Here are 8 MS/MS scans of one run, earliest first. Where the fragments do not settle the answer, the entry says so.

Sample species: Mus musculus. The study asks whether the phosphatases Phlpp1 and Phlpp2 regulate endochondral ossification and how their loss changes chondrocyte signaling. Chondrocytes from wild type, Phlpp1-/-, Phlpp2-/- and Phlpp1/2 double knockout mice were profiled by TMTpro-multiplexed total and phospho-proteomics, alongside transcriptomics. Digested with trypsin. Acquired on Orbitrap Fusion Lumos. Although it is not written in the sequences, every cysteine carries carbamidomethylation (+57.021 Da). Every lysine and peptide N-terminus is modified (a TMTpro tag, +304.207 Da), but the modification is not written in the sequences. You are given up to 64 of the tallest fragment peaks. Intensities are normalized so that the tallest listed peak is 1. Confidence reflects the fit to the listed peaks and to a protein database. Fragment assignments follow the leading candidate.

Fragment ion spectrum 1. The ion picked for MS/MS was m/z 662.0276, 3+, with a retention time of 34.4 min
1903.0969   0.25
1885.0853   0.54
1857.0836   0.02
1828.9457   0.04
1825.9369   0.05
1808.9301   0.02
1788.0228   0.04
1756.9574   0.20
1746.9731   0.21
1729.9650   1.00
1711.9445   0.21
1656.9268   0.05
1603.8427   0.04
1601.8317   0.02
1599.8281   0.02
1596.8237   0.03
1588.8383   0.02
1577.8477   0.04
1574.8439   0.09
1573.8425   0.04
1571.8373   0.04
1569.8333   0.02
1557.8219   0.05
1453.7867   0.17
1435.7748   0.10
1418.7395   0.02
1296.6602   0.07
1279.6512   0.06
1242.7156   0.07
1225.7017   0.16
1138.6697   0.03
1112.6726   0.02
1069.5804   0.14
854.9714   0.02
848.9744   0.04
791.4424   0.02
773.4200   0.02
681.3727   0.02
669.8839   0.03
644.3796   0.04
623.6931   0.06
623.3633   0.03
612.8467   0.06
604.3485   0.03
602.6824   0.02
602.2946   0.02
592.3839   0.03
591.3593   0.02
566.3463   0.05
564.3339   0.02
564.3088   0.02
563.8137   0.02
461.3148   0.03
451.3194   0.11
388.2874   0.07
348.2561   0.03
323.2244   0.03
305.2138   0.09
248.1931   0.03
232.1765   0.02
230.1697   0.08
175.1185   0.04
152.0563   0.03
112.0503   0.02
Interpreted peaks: 305.2138 cleaved tag, 451.3194 y1, 461.3148 b1, 566.3463 y2, 644.3796 b3-98, 681.3727 y3, 773.4200 b4-98, 1242.7156 y5, 1435.7748 b7-98
Peptide matches:
* RNS(ph)EKDDK (confidence 90%)
Backbone bonds with an ion: 5 of 7
Taxon: Mus musculus
Order not fixed by the main ion series: N2-S3, E4-K5

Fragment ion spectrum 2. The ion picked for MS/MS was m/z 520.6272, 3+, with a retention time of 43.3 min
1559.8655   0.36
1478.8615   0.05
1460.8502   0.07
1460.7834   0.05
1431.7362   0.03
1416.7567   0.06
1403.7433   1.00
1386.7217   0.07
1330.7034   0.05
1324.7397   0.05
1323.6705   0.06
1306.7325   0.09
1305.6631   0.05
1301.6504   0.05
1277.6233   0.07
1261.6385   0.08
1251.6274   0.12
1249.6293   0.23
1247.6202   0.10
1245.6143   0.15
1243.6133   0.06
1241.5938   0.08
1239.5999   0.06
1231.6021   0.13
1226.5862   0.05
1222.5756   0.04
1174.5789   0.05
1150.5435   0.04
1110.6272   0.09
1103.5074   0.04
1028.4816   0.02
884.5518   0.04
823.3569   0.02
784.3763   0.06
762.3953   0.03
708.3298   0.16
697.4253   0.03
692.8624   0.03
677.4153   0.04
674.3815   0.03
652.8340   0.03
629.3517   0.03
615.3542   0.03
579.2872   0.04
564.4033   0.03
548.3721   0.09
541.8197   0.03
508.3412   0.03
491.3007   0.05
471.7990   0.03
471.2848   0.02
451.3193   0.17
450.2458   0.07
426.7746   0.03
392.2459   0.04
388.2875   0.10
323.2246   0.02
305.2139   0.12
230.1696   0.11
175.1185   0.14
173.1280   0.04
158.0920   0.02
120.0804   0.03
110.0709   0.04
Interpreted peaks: 120.0804 imm(F), 158.0920 y1-17, 175.1185 y1, 305.2139 cleaved tag, 426.7746 b2^2, 450.2458 y3, 491.3007 b3^2, 579.2872 y4, 629.3517 b5^2, 708.3298 y5, 823.3569 y6, 1110.6272 b4, 1559.8655 p
Peptide matches:
* KDEEFQR (confidence 90%)
Backbone bonds with an ion: 6 of 6
Taxon: Mus musculus
Order not fixed by the main ion series: none

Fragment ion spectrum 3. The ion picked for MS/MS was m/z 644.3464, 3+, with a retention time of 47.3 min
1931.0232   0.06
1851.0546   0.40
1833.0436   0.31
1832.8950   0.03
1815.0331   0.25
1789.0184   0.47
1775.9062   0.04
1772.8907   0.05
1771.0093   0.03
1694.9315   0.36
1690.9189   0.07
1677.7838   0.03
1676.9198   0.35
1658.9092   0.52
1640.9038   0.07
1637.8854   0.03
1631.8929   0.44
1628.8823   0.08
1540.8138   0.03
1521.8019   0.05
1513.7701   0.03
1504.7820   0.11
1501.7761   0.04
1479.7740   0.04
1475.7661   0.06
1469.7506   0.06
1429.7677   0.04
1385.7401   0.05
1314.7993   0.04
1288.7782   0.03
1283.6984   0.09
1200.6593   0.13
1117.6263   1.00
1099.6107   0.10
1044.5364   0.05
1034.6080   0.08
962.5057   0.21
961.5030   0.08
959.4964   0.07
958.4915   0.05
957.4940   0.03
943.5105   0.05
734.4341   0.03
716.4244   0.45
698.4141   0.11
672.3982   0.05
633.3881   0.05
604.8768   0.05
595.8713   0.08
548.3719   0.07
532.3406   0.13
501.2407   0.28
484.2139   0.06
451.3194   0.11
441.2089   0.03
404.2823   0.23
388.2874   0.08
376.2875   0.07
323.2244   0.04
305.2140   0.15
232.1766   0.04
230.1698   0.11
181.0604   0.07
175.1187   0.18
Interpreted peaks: 175.1187 y1, 305.2140 cleaved tag, 376.2875 a1, 404.2823 b1, 484.2139 y5-17, 501.2407 y5, 532.3406 b2, 633.3881 b3, 716.4244 b4-98, 1099.6107 y8-18, 1117.6263 y8, 1200.6593 y9-98, 1429.7677 y11-98, 1931.0232 p
Peptide matches:
* VQTT(ph)PSKPGGDR (confidence 95%)
Backbone bonds with an ion: 6 of 11
Taxon: Mus musculus
Order not fixed by the main ion series: P5-K7, P8-D11

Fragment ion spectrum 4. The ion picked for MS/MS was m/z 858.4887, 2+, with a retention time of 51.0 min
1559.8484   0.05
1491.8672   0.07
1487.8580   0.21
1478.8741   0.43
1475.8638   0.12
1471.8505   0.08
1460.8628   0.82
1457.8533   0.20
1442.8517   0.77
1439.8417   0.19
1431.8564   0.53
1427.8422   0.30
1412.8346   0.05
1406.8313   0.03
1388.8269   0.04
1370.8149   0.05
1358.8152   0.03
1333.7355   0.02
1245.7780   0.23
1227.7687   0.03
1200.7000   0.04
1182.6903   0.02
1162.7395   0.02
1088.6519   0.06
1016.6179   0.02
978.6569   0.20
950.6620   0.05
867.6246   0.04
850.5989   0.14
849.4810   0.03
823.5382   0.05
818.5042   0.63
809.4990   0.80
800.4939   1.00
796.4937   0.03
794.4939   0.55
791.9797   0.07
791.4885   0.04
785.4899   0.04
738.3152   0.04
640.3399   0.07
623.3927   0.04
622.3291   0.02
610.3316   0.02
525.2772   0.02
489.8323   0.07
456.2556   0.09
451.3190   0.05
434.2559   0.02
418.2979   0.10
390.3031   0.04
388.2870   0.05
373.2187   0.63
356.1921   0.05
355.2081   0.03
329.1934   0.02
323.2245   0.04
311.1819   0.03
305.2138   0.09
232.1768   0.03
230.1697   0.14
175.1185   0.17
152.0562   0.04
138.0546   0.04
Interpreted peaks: 175.1185 y1, 305.2138 cleaved tag, 355.2081 y3-18, 356.1921 y3-17, 373.2187 y3, 390.3031 a1, 418.2979 b1, 456.2556 y4-98, 623.3927 b6-98^2, 640.3399 y6-98, 738.3152 y6, 809.4990 p-98^2, 849.4810 p-18^2, 850.5989 b2, 950.6620 a3, 978.6569 b3, 1162.7395 b5, 1200.7000 y8-98, 1245.7780 b6-98
Peptide matches:
* LKQPST(ph)PTR (confidence 99%)
Backbone bonds with an ion: 6 of 8
Taxon: Mus musculus
Order not fixed by the main ion series: P4-S5, P7-T8

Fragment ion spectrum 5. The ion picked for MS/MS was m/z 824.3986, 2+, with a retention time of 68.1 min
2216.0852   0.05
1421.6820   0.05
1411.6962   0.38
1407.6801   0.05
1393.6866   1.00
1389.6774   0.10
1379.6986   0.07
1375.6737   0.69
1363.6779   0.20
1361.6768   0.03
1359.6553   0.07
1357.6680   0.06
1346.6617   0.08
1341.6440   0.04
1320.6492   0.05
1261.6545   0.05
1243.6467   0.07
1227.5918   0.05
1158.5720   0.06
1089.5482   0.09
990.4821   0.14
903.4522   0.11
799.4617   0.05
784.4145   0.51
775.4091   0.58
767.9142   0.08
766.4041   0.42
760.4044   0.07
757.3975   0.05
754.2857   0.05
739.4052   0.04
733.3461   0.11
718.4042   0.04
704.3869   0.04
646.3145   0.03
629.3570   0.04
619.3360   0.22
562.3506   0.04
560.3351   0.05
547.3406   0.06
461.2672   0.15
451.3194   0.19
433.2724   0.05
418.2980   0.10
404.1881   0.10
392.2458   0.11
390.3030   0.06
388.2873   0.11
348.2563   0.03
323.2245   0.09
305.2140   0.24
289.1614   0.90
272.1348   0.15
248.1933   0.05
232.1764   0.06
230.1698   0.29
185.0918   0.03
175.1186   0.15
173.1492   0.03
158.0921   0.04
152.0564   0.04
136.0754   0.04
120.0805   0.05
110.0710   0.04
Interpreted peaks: 158.0921 y1-17, 175.1186 y1, 272.1348 y2-17, 289.1614 y2, 305.2140 cleaved tag, 392.2458 b1, 404.1881 y3, 461.2672 b2-98, 560.3351 b3-98, 646.3145 y5, 704.3869 b5-98, 733.3461 y6, 775.4091 p-98^2, 903.4522 y8, 990.4821 y9, 1089.5482 y10, 1158.5720 y11-98, 1261.6545 b10-98
Peptide matches:
* SS(ph)VSGISLEDNR (confidence 99%)
Backbone bonds with an ion: 9 of 11
Taxon: Mus musculus
Order not fixed by the main ion series: G5-I6, L8-E9

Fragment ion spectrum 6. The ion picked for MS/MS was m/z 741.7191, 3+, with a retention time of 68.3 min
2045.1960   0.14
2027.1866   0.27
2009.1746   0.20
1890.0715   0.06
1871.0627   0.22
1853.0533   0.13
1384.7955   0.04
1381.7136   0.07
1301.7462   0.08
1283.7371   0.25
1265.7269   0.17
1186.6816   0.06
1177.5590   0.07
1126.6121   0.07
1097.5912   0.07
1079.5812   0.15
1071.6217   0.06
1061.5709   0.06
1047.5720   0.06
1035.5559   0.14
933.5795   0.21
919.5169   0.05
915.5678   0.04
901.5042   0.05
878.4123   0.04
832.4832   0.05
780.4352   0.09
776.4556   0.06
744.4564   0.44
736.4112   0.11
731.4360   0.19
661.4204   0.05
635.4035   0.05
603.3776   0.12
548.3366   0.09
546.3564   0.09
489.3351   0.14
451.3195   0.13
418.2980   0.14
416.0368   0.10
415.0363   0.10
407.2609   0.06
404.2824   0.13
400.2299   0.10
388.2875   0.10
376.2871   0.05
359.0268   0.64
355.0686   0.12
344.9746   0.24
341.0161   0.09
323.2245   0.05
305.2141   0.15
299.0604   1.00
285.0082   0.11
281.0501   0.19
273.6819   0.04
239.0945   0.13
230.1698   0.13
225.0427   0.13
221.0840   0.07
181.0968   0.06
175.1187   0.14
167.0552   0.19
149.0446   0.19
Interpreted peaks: 175.1187 y1, 305.2141 cleaved tag, 376.2871 a1, 404.2824 b1, 548.3366 b3, 661.4204 b4, 744.4564 b5-98, 915.5678 y5-18, 933.5795 y5, 1186.6816 y8-98, 1283.7371 y9-98, 1381.7136 y9
Peptide matches:
* VGSLT(ph)PPSS(ph)PKTQR (confidence 85%)
* VGSLT(ph)PPS(ph)SPKTQR (confidence 10%)
Backbone bonds with an ion: 6 of 13
Taxon: Mus musculus
Order not fixed by the main ion series: G2-S3, P6-S9, P10-Q13

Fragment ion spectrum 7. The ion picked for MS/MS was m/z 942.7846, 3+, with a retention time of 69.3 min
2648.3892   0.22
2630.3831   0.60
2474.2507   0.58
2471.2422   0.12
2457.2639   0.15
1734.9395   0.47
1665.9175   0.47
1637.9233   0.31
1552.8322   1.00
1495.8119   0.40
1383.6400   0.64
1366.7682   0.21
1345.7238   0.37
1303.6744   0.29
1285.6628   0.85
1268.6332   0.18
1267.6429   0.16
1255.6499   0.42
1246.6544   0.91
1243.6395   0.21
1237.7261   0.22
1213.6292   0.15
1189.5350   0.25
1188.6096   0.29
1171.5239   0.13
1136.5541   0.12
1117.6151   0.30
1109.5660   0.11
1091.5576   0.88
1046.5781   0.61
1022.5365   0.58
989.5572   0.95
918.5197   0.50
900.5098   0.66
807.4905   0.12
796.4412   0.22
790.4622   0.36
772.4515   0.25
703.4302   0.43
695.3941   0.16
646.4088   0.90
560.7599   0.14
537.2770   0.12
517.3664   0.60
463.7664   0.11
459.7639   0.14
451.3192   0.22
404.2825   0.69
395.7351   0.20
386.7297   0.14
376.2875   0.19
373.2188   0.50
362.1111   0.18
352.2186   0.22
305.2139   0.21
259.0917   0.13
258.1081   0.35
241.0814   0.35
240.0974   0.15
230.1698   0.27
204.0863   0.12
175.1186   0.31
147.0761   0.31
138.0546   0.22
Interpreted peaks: 175.1186 y1, 240.0974 internal-GAE-18, 258.1081 internal-GAE, 305.2139 cleaved tag, 362.1111 internal-PPS(ph), 373.2188 y3, 376.2875 a1, 404.2825 b1, 517.3664 b2, 560.7599 y9^2, 646.4088 b3, 695.3941 y6-98, 703.4302 b4, 772.4515 b5-18, 790.4622 b5, 796.4412 y7-98, 900.5098 b6-18, 918.5197 b6, 989.5572 b7, 1022.5365 y9-98, 1046.5781 b8, 1117.6151 b9, 1189.5350 y10-98, 1246.6544 b10, 1345.7238 b11, 1383.6400 y12-98
Peptide matches:
* VLEGSQAGAEVPPS(ph)PETPRS(ph)PTR (confidence 95%)
Backbone bonds with an ion: 14 of 22
Taxon: Mus musculus
Order not fixed by the main ion series: P12-S14, P15-S20, P21-T22

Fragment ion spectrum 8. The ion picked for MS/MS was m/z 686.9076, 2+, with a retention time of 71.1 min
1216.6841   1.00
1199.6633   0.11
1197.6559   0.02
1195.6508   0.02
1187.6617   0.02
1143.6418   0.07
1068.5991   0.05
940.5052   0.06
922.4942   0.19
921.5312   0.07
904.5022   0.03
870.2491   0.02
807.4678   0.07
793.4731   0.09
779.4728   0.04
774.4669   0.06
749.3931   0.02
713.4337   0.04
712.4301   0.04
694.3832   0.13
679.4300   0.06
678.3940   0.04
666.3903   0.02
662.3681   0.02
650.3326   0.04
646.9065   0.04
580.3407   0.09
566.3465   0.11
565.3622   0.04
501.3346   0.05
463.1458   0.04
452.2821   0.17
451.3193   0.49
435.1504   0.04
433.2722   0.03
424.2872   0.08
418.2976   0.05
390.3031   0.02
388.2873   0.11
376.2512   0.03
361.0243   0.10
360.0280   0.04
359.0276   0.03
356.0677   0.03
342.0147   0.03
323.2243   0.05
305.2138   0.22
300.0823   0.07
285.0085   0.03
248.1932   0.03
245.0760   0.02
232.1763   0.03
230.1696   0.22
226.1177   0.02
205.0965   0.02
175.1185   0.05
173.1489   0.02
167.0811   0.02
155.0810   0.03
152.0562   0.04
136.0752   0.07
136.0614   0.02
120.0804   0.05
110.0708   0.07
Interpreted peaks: 120.0804 imm(F), 305.2138 cleaved tag, 424.2872 a1, 451.3193 y1, 452.2821 b1, 565.3622 y2, 580.3407 b3, 678.3940 p-17^2, 793.4731 y4, 921.5312 y6, 922.4942 b6
Peptide matches:
* FGADINK (confidence 70%)